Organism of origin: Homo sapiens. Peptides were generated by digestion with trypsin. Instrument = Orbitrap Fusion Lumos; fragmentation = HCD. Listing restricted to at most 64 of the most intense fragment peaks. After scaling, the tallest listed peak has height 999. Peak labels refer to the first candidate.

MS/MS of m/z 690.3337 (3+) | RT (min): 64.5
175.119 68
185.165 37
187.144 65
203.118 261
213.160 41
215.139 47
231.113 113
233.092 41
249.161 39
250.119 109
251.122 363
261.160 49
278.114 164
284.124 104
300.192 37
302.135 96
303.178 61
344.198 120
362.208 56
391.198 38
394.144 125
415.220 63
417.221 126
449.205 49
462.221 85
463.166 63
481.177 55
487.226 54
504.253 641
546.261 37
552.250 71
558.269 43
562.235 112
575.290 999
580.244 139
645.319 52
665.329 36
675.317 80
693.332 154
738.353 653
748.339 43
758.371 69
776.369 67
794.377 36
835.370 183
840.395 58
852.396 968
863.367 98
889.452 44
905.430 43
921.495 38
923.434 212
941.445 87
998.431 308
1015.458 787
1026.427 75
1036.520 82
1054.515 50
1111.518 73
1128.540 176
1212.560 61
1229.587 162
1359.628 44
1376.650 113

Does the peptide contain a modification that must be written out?
None.

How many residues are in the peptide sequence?
The peptide is 17 residues long.

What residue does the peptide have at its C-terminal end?
Arginine (R).

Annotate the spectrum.
175.119 y1 +R
303.178 y2 +Q
417.221 y3 +N
504.253 y4 +S
575.290 y5 +A
738.353 y6 +Y
852.396 y7 +N
1015.458 y8 +Y
1128.540 y9 +L
1229.587 y10 +T
1376.650 y11 +F
394.144 b3 +FMD
481.177 b4 +S
580.244 b5 +V
693.332 b6 +I
840.395 b7 +F
941.445 b8 +T
487.226 y4-NH3
558.269 y5-NH3
835.370 y7-NH3
998.431 y8-NH3
1111.518 y9-NH3
1212.560 y10-NH3
1359.628 y11-NH3
463.166 b4-H2O
562.235 b5-H2O
675.317 b6-H2O
923.434 b8-H2O
1036.520 b9-H2O
251.122 a2
552.250 a5
665.329 a6
185.165 internal VI-CO
187.144 internal TL-CO
213.160 internal VI
215.139 internal TL
250.119 internal YN-CO
261.160 internal IF
278.114 internal YN
284.124 internal DSV-H2O
300.192 internal SVI
302.135 internal DSV
344.198 internal IFT-H2O
362.208 internal IFT
391.198 internal LYN
415.220 internal DSVI

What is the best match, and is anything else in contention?
1. FMDSVIFTLYNYASNQR [0.99]

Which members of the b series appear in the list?
b3, b4, b5, b6, b7 and b8.